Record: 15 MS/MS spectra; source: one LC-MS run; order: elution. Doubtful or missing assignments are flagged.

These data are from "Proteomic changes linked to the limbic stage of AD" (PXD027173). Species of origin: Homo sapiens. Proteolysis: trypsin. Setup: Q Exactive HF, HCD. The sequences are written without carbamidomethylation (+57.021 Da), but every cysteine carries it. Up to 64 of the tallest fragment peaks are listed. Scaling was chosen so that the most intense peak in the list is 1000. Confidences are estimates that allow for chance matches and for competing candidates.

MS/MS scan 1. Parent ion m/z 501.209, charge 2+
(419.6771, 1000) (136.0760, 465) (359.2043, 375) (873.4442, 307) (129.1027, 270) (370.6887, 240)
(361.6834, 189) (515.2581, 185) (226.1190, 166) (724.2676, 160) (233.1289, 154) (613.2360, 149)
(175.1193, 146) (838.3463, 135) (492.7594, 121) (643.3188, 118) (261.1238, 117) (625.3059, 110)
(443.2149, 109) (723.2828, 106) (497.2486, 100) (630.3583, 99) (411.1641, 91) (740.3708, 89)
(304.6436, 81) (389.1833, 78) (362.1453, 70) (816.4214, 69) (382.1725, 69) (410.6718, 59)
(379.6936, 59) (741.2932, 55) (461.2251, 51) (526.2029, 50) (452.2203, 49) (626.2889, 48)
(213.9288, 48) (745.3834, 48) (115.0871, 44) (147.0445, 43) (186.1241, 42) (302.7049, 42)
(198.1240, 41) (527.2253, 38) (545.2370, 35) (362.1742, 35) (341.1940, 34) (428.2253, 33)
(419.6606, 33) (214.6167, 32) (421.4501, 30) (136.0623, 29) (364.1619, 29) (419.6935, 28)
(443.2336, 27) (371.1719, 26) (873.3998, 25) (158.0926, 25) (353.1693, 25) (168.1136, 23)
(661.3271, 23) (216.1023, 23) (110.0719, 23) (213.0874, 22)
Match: YPQSS[Phospho]PSR
Estimated probability: 0.99
Monoisotopic mass: 1000.4015 Da; Explained intensity: 64%; Backbone bonds with an ion: 6 of 7; Source protein: UPF0606 protein KIAA1549L (KIAA1549L, Q6ZVL6); Order taken from the database: P6-S7
Annotation: 136.08 Imm-Y, 158.09 y1-NH3, 175.12 y1, 198.12 internal PQ-CO, 214.62 y4-H3PO4++, 226.12 internal PQ, 233.13 a2, 261.12 b2, 341.19 y3-H2O, 359.20 y3, 362.15 y6-H2O++, 370.69 y7-H3PO4++, 371.17 b3-H2O, 389.18 b3, 410.67 y7-H2O++, 411.16 y7-NH3++, 419.68 y7++, 428.23 y4-H3PO4, 452.22 p-H3PO4++, 515.26 y5-H3PO4, 526.20 y4, 545.24 b5-H3PO4, 613.24 y5, 643.32 y6-H3PO4, 723.28 y6-H2O, 724.27 y6-NH3, 740.37 y7-H3PO4, 741.29 y6, 838.35 y7

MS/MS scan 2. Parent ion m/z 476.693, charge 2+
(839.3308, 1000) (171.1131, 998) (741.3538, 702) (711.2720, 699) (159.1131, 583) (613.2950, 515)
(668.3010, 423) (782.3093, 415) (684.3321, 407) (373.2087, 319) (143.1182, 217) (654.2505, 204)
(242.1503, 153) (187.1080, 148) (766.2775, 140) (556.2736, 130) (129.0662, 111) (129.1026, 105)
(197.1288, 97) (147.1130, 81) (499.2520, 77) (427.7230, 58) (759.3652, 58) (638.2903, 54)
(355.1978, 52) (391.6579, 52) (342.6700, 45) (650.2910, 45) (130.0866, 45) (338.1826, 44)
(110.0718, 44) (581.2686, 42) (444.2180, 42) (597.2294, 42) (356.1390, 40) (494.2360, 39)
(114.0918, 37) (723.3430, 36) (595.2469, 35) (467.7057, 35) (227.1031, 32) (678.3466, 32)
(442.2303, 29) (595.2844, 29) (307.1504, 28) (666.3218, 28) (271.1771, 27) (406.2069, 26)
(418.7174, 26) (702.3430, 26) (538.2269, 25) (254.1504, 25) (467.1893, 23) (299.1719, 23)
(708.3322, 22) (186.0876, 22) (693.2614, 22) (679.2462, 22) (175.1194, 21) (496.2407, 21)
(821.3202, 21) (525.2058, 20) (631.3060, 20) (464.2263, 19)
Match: SVSS[Phospho]SSYR
Estimated probability: 0.65
Alternative assignments: SVSSS[Phospho]SYR (confidence 0.25)
Source protein: Vimentin (VIM, P08670)
Annotation (best match): 159.11 a2, 175.12 y1, 187.11 b2, 338.18 y2, 494.24 y4-H2O, 581.27 y5-H3PO4, 668.30 y6-H3PO4, 679.25 y5, 766.28 y6

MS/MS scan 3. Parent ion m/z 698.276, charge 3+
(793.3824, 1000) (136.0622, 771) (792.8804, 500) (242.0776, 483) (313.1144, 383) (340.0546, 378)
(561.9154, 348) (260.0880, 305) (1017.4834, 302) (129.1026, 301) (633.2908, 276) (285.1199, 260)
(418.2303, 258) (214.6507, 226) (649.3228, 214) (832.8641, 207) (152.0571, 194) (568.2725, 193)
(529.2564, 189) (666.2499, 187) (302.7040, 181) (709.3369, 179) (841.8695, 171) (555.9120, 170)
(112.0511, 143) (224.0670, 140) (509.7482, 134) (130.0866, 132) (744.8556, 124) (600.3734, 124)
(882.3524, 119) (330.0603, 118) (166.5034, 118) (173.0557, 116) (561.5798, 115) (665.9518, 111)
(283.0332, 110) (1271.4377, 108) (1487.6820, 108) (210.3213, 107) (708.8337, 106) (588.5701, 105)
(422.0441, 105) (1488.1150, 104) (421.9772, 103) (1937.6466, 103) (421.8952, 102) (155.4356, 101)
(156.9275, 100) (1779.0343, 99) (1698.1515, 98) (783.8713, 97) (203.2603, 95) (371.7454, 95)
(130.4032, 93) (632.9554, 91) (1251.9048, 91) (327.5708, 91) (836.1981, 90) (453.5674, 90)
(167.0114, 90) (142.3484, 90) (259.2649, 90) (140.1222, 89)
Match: S[Phospho]DGAPAS[Phospho]DSKPGSSEAAPSSK
Estimated probability: 0.55
Alternative assignments: S[Phospho]DGAPASDS[Phospho]KPGSSEAAPSSK (confidence 0.30); something unlisted (confidence 0.15)
Source protein: Brain acid soluble protein 1 (BASP1, P80723)
Annotation (best match): 129.10 y1-H2O, 130.09 y1-NH3, 242.08 b3-H3PO4, 283.03 b2, 313.11 b4-H3PO4, 340.05 b3, 418.23 y4, 666.25 internal PAS[Phospho]DSK, 708.83 y15-H3PO4++, 709.34 y15-H3PO4++ iso1, 792.88 y17-H3PO4++, 832.86 y17-H2O++, 841.87 y17++, 1017.48 y11

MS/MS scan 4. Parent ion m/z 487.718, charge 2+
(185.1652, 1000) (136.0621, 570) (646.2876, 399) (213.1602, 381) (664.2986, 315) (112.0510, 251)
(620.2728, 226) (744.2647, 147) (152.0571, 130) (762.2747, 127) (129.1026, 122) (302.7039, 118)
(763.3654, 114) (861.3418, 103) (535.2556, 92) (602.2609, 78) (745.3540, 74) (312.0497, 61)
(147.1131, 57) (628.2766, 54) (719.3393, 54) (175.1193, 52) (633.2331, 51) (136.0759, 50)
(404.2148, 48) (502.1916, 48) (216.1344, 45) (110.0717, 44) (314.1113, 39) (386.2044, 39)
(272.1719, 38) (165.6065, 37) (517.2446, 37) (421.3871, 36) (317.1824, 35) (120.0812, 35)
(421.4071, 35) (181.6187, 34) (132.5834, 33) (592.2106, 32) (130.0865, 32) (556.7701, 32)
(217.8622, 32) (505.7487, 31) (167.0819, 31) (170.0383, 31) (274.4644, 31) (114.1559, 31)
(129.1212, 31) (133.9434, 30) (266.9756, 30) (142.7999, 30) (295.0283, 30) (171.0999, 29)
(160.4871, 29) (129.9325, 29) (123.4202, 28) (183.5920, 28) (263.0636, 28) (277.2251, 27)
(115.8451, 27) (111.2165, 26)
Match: IVEMSTS[Phospho]K
Estimated probability: 0.95
Monoisotopic mass: 973.4191 Da; Explained intensity: 47%; Backbone bonds with an ion: 6 of 7; Order taken from the database: S5-T6
Annotation: 129.10 y1-H2O, 130.09 y1-NH3, 147.11 y1, 185.17 a2, 213.16 b2, 216.13 y2-H3PO4, 314.11 y2, 317.18 y3-H3PO4, 404.21 y4-H3PO4, 502.19 y4, 535.26 y5-H3PO4, 633.23 y5, 664.30 y6-H3PO4, 744.26 y6-H2O, 762.27 y6, 763.37 y7-H3PO4, 861.34 y7

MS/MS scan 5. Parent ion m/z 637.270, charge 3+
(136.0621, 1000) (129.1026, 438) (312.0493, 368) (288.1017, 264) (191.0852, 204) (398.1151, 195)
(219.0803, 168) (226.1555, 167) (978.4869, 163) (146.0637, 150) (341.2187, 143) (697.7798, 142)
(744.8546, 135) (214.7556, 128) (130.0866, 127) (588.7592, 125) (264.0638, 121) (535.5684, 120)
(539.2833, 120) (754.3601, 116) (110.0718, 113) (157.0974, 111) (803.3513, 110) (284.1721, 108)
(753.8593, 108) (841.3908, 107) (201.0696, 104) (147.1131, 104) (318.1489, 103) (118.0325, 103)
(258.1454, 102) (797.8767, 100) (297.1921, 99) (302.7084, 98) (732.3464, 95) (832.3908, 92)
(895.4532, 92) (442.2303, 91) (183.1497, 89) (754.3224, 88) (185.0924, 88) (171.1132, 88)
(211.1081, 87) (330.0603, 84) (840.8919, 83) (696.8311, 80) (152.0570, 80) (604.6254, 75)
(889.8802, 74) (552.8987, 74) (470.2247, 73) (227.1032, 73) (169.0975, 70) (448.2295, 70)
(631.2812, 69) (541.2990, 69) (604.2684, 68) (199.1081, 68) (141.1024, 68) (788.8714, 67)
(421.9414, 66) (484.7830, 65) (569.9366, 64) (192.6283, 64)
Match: MSSPLASSHNS[Phospho]QTSMHK
Estimated probability: 0.25
Alternative assignments: MSSPLASSHNSQTS[Phospho]MHK (confidence 0.20); MSSPLASS[Phospho]HNSQTSMHK (confidence 0.15); MSSPLAS[Phospho]SHNSQTSMHK (confidence 0.15); something unlisted (confidence 0.25)
Annotation (best match): 110.07 Imm-H, 129.10 y1-H2O, 130.09 y1-NH3, 147.11 y1, 191.09 a2, 201.07 b2-H2O, 219.08 b2, 284.17 y2, 288.10 b3-H2O, 535.57 y14+++, 697.78 y12++, 753.86 y14-H3PO4++, 754.32 y13++, 754.36 y14-H3PO4++ iso1, 840.89 y16-H3PO4++, 841.39 y16-H3PO4++ iso1, 889.88 y16++

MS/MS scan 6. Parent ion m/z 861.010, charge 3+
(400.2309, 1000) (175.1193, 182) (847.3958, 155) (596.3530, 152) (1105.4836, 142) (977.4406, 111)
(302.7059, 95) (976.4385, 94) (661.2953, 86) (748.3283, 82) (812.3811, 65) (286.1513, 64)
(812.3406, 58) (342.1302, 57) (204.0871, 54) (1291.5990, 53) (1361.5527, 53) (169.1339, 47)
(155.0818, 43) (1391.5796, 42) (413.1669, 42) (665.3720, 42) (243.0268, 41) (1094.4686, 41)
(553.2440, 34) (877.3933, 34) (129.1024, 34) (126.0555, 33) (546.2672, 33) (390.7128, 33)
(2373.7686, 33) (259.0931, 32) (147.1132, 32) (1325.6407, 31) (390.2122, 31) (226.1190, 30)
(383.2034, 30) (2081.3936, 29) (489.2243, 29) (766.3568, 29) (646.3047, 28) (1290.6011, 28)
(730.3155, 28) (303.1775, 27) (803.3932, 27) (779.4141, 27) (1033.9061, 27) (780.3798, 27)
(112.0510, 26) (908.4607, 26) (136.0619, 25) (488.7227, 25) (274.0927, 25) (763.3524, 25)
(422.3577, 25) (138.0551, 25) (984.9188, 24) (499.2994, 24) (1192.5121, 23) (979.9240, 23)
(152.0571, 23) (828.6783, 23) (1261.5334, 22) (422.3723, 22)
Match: REPYDSVEESS[Phospho]ESENS[Phospho]PVPQR
Estimated probability: 0.55
Alternative assignments: REPYDSVEESSES[Phospho]ENS[Phospho]PVPQR (confidence 0.40)
Source protein: Protein piccolo (PCLO, Q9Y6V0)
Annotation (best match): 175.12 y1, 226.12 internal PQ, 259.09 internal EE, 286.15 b2, 303.18 y2, 383.20 b3, 390.21 y7-H3PO4++, 400.23 y3, 488.72 b8++, 489.22 b8++ iso1, 499.30 y4, 546.27 b4, 553.24 b9++, 596.35 y5, 661.30 b5, 665.37 y6-H3PO4, 730.32 b6-H2O, 748.33 b6, 763.35 y6, 779.41 y7-H3PO4, 847.40 b7, 877.39 y7, 908.46 y8-H3PO4, 976.44 b8, 977.44 b8 iso1, 1105.48 b9, 1192.51 b10, 1261.53 b11-H3PO4

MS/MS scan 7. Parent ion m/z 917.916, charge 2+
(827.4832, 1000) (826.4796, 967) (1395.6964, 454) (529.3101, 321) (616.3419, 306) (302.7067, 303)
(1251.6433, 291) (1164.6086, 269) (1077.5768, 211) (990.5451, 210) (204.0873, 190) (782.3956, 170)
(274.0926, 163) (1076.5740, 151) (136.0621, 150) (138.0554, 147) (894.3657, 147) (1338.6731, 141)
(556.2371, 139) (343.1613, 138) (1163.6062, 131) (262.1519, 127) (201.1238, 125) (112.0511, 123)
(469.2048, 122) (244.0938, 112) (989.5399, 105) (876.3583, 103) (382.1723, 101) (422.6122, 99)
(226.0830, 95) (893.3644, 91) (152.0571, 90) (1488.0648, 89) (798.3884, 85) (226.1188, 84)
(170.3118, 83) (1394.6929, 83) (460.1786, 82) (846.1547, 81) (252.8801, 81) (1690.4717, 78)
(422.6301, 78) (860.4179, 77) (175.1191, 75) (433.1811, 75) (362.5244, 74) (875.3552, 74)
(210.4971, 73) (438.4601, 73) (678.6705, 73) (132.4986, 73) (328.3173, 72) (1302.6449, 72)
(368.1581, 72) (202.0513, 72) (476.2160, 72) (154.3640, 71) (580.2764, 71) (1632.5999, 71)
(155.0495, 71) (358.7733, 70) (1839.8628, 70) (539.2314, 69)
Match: S[Phospho]SSVGSSSSYPISPAVSR
Estimated probability: 0.40
Alternative assignments: SSS[Phospho]VGSSSSYPISPAVSR (confidence 0.35); SS[Phospho]SVGSSSSYPISPAVSR (confidence 0.20)
Source protein: Plectin (PLEC, Q15149)
Annotation (best match): 175.12 y1, 244.09 b3-H3PO4, 262.15 y2, 343.16 b4-H3PO4, 529.31 y5, 616.34 y6, 826.48 y8, 827.48 y8 iso1, 989.54 y9, 1076.57 y10, 1163.61 y11, 1394.69 y14

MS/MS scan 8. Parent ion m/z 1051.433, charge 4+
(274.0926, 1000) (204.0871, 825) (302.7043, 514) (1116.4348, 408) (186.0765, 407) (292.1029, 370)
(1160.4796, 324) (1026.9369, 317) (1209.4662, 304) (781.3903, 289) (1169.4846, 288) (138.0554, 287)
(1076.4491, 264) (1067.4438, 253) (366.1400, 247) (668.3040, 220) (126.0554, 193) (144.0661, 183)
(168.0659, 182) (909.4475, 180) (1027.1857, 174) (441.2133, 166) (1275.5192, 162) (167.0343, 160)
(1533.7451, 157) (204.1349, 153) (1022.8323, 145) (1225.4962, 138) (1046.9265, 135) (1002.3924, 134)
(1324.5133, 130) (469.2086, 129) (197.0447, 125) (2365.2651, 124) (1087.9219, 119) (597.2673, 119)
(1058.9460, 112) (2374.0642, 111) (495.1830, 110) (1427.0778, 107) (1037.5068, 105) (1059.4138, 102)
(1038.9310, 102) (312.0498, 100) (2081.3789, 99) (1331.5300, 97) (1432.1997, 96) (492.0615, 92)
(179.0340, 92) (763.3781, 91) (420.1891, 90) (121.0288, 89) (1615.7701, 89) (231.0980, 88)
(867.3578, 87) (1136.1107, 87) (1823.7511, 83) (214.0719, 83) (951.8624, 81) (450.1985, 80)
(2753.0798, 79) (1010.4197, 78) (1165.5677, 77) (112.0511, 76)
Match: FTGYQAIQQQSSSETEGEGGNTADAS[Phospho]SEEEGDRVEEDGK
Estimated probability: 0.45
Alternative assignments: FTGYQAIQQQSSSETEGEGGNTADASS[Phospho]EEEGDRVEEDGK (confidence 0.45)
Source protein: Hepatoma-derived growth factor-related protein 3 (HDGFL3, Q9Y3E1)
Annotation (best match): 204.13 y2, 420.19 internal GYQA, 441.21 a4, 450.20 internal TGYQ, 469.21 b4, 597.27 b5, 668.30 b6, 763.38 b7-H2O, 781.39 b7, 867.36 y16-H3PO4++, 909.45 b8, 951.86 y17++, 1002.39 y18++, 1010.42 y19-H3PO4++, 1026.94 p-H3PO4++++, 1027.19 p-H3PO4++++ iso1, 1037.51 b9, 1038.93 y20-H3PO4++, 1046.93 p-H2O++++, 1059.41 y19++, 1067.44 y21-H3PO4++, 1087.92 y20++, 1116.43 y21++, 1160.48 y23-H3PO4++, 1165.57 b10, 1209.47 y23++, 1275.52 y25-H3PO4++, 1324.51 y25++, 1427.08 y28-H3PO4++

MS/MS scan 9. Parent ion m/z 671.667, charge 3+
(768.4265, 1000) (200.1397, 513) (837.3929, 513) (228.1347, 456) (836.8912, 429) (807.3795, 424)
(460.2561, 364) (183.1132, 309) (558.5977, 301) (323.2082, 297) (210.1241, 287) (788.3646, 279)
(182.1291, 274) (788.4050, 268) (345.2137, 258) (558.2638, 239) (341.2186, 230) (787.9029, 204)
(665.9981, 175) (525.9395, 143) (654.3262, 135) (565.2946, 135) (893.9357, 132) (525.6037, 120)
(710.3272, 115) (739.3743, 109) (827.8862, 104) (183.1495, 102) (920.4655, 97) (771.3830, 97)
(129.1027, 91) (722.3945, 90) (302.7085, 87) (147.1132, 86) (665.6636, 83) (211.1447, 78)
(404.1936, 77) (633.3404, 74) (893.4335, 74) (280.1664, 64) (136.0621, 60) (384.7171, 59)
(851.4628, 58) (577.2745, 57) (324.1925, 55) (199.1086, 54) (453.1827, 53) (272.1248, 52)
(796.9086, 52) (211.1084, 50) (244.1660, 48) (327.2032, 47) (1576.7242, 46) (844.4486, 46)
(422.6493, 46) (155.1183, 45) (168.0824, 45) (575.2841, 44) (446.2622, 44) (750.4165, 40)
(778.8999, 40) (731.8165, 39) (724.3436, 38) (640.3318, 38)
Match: QVLPPGTSHFT[Phospho]PPQTPTK
Estimated probability: 0.80
Alternative assignments: QVLPPGTS[Phospho]HFTPPQTPTK (confidence 0.05); something unlisted (confidence 0.15)
Source protein: Caskin-1 (CASKIN1, Q8WXD9)
Annotation (best match): 129.10 y1-H2O, 147.11 y1, 183.15 internal LP-CO, 199.11 internal TP, 200.14 a2, 210.12 b2-H2O, 211.11 b2-NH3, 211.14 internal LP, 228.13 b2, 323.21 b3-H2O, 324.19 b3-NH3, 327.20 y3-H2O, 341.22 b3, 345.21 y3, 384.72 y7++, 446.26 y4, 558.26 y15+++, 558.60 y15+++ iso1, 577.27 internal PPGTSH, 665.66 p-H2O+++, 666.00 p-NH3+++, 739.37 y14-H3PO4++, 750.42 y7-H2O, 768.43 y7, 787.90 y15-H3PO4++, 788.36 y14++, 788.41 y15-H3PO4++ iso1, 827.89 y15-H2O++, 836.89 y15++, 837.39 y15++ iso1, 844.45 y16-H3PO4++, 851.46 y8-H3PO4, 893.43 y16++, 893.94 y16++ iso1

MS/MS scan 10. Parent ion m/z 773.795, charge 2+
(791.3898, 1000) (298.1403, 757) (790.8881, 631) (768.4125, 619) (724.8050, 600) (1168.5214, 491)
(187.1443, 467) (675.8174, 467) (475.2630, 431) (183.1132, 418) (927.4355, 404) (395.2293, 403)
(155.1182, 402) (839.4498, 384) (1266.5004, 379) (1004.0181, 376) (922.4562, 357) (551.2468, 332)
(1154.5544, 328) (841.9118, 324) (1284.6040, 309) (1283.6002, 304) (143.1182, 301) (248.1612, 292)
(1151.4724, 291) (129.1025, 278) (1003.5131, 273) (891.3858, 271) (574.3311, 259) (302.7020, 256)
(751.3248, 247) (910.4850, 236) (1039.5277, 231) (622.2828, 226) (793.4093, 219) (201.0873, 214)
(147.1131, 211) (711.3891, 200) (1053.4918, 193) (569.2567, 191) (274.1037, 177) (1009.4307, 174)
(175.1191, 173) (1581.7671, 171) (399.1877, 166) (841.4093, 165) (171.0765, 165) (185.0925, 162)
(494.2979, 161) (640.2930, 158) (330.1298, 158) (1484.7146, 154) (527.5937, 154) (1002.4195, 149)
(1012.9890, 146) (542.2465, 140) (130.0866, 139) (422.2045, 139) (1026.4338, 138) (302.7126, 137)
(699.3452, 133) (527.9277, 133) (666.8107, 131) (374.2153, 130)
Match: T[Phospho]VDMES[Phospho]TEVFTK
Estimated probability: 0.55
Alternative assignments: T[Phospho]VDMEST[Phospho]EVFTK (confidence 0.40)
Source protein: Alpha-S2-casein (CSN1S2, P02663)
Annotation (best match): 129.10 y1-H2O, 130.09 y1-NH3, 147.11 y1, 183.11 b2-H3PO4, 248.16 y2, 298.14 b3-H3PO4, 395.23 y3, 494.30 y4, 724.81 p-H3PO4++, 793.41 y7-H3PO4, 891.39 y7, 922.46 y8-H3PO4, 1002.42 y8-H2O, 1053.49 y9-H3PO4, 1151.47 y9, 1168.52 y10-H3PO4, 1266.50 y10

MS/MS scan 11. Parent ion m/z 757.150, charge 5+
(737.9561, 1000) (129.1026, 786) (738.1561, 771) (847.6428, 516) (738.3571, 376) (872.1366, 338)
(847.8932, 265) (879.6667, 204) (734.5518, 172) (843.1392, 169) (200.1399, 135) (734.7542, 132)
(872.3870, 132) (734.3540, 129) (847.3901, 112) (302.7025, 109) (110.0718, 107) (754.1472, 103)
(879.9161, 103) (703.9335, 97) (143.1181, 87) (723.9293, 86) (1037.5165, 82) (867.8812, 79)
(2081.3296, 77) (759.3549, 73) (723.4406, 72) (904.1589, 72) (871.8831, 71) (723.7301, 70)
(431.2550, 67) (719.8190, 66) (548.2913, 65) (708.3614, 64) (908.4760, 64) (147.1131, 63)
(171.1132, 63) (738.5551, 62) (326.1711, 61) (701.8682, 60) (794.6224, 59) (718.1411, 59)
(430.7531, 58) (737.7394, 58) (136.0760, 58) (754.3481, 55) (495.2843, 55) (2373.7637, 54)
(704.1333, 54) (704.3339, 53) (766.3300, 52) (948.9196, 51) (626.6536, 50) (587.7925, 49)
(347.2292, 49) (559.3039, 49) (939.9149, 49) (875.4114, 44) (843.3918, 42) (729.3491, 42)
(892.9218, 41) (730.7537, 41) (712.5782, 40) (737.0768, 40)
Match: VAKPDLVHQEAVDKEESY[Phospho]ESSGEHESLTMESLK
Estimated probability: 0.55
Alternative assignments: VAKPDLVHQEAVDKEESYES[Phospho]SGEHESLTMESLK (confidence 0.15); VAKPDLVHQEAVDKEES[Phospho]YESSGEHESLTMESLK (confidence 0.15); VAKPDLVHQEAVDKEESYESS[Phospho]GEHESLTMESLK (confidence 0.10)
Source protein: Microtubule-associated protein 2 (MAP2, P11137)
Annotation (best match): 110.07 Imm-H, 129.10 y1-H2O, 136.08 Imm-Y, 143.12 a2, 147.11 y1, 171.11 b2, 347.23 y3, 430.75 b8++, 559.30 b10++, 587.79 y10++, 701.87 b13++, 708.36 y6, 723.44 b7, 908.48 y8, 1037.52 y9

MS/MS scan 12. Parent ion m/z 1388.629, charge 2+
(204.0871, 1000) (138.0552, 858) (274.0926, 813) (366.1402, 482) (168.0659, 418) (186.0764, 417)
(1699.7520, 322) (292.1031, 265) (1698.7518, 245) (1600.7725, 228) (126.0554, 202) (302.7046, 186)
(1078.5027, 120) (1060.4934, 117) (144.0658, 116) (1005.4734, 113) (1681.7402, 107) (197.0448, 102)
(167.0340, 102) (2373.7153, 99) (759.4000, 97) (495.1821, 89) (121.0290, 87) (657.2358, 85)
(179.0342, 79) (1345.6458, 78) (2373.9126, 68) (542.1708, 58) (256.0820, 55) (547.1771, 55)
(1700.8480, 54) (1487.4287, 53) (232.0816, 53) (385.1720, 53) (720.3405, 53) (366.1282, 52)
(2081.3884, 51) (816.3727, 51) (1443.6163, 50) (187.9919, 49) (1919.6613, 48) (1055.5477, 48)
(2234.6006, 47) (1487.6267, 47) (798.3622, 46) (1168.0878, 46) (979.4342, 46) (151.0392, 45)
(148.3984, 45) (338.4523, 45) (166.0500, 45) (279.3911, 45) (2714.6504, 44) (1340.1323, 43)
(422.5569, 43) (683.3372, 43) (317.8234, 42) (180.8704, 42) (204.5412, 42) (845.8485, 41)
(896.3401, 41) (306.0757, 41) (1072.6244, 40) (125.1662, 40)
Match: TEATQGLDYVPSAGTIS[Phospho]PTSSLEEDK
Estimated probability: 0.55
Alternative assignments: something unlisted (confidence 0.45)
Annotation: 385.17 b4-H2O, 683.34 b7-H2O, 720.34 y6, 798.36 b8-H2O, 816.37 b8, 979.43 b9, 1005.47 y9, 1060.49 b10-H2O, 1078.50 b10, 1345.65 y13-H3PO4, 1443.62 y13, 1600.77 y16-H3PO4, 1698.75 y16, 1699.75 y16 iso1

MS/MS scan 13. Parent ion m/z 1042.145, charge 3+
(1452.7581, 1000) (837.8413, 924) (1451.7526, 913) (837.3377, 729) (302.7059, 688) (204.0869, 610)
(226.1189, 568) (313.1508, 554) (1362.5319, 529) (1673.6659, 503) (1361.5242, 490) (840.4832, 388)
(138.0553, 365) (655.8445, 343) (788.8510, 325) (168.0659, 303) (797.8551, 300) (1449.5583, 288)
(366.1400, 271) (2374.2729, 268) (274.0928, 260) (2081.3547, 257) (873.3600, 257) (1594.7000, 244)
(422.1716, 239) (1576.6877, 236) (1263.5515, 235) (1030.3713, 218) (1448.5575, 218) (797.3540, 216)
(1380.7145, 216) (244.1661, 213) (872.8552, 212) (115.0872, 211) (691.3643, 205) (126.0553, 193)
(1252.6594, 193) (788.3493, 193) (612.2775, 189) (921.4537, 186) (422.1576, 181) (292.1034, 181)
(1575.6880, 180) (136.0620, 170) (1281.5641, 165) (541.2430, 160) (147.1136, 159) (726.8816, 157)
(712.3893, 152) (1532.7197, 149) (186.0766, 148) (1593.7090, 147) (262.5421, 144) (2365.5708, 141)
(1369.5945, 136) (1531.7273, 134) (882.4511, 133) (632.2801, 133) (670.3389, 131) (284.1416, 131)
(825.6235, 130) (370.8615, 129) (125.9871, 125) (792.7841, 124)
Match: KPSLVSDLPWEGAAPQSPSFSGSEDSGS[Phospho]PK
Estimated probability: 0.30
Alternative assignments: KPSLVSDLPWEGAAPQSPSFSGSEDS[Phospho]GSPK (confidence 0.25); KPSLVSDLPWEGAAPQSPSFS[Phospho]GSEDSGSPK (confidence 0.20); KPSLVSDLPWEGAAPQSPSFSGS[Phospho]EDSGSPK (confidence 0.15)
Source protein: Beta-2-syntrophin (SNTB2, Q13425)
Annotation (best match): 147.11 y1, 244.17 y2, 313.15 internal PQS, 541.24 internal PWEGA, 612.28 internal PWEGAA, 632.28 y13-H3PO4++, 788.35 y8-H3PO4, 837.34 y16++, 837.84 y16++ iso1, 840.48 b8, 872.86 y17++, 873.36 y17++ iso1, 882.45 b17++, 1030.37 y10, 1252.66 b11, 1263.55 y13-H3PO4, 1361.52 y13, 1362.53 y13 iso1, 1380.71 b13, 1448.56 y14, 1449.56 y14 iso1, 1451.75 b14, 1452.76 b14 iso1, 1575.69 y16-H3PO4, 1576.69 y16-H3PO4 iso1, 1673.67 y16

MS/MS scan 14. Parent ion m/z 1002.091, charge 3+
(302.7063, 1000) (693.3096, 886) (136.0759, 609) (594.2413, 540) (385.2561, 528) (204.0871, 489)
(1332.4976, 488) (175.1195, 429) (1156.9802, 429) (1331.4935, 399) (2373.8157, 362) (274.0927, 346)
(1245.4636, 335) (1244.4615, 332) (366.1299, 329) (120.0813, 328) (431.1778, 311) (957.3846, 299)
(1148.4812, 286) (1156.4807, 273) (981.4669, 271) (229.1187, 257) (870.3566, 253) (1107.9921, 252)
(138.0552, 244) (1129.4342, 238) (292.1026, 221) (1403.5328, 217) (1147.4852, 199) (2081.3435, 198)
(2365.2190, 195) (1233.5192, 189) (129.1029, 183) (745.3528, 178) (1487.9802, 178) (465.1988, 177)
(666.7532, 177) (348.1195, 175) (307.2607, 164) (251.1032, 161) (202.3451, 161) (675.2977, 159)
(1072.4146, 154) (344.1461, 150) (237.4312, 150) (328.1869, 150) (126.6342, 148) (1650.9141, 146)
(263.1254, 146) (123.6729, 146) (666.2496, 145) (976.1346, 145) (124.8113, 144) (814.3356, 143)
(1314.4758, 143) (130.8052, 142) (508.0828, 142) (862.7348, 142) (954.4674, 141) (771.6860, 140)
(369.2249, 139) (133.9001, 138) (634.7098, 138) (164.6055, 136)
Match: YSDVEVPASVTGYSFASDGDSGTCS[Phospho]PLR
Estimated probability: 0.80
Alternative assignments: YSDVEVPASVTGYSFASDGDSGT[Phospho]CSPLR (confidence 0.05)
Source protein: Alpha-adducin (ADD1, P35611)
Annotation (best match): 120.08 Imm-F, 136.08 Imm-Y, 175.12 y1, 229.12 internal VE, 251.10 b2, 328.19 internal VEV, 344.15 internal DVE, 348.12 b3-H2O, 366.13 b3, 385.26 y3, 431.18 internal SDVE, 465.20 b4, 594.24 b5, 666.25 y12++, 666.75 y12++ iso1, 675.30 b6-H2O, 693.31 b6, 870.36 y7, 957.38 y8, 1072.41 y9, 1129.43 y10, 1147.49 y22-H2O++, 1156.48 y22++, 1156.98 y22++ iso1, 1233.52 y12-H3PO4, 1244.46 y11, 1245.46 y11 iso1, 1314.48 y12-NH3, 1331.49 y12, 1332.50 y12 iso1

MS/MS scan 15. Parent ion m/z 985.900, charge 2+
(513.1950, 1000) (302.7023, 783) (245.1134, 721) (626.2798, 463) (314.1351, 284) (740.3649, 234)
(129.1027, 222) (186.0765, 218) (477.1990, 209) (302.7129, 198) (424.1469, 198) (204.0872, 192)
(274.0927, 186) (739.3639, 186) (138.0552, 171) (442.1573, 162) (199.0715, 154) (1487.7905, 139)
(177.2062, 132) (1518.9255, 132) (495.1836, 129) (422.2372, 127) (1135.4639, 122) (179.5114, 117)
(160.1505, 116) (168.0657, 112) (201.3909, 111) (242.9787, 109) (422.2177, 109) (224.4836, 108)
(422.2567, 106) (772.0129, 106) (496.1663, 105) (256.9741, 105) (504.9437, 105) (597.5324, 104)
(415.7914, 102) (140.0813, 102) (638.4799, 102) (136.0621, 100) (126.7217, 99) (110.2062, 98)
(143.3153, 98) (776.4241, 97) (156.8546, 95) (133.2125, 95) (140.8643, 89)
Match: [Gln->pyro-Glu]-QNSEALIANDELDYS[Phospho]PE
Estimated probability: 0.90
Monoisotopic mass: 1969.7830 Da; Explained intensity: 39%; Backbone bonds with an ion: 5 of 16; Source protein: Solute carrier family 7 member 14 (SLC7A14, Q8TBB6); Order taken from the database: Q1-E4, A8-S15, P16-E17
Annotation: 245.11 y2, 314.14 y3-H3PO4, 424.15 b4-H2O, 442.16 b4, 477.20 y4-H3PO4, 495.18 b5-H2O, 496.17 b5-NH3, 513.20 b5, 626.28 b6, 739.36 b7